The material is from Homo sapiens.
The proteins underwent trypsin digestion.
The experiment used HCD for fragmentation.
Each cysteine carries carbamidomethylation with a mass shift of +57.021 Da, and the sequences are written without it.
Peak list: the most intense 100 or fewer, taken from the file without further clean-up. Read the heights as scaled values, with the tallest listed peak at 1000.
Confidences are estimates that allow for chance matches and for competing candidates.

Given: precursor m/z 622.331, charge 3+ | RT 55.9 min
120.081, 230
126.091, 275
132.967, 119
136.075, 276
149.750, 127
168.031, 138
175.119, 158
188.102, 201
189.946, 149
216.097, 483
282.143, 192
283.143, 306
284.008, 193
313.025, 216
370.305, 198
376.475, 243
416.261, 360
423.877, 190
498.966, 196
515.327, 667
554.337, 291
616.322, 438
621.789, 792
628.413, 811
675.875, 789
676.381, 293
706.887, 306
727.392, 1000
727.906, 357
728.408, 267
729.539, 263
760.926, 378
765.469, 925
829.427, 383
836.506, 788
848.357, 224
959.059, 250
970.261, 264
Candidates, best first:
1. [+42.0106]-NTEKENATVAHLVGALR	likely
2. NTEK[+42.0106]ENATVAHLVGALR	unlikely
Source protein: FAS-associated death domain protein (FADD, Q13158); Position in protein: 150-166; Measured neutral mass: 1863.971 Da
What each peak is, taking the likeliest candidate:
mz,ion
175.119,y1
416.261,y4
515.327,y5
554.337,y11^2
616.322,parent-H2O^3
628.413,y6
675.875,y13^2
676.381,y13^2 13C
765.469,y7
836.506,y8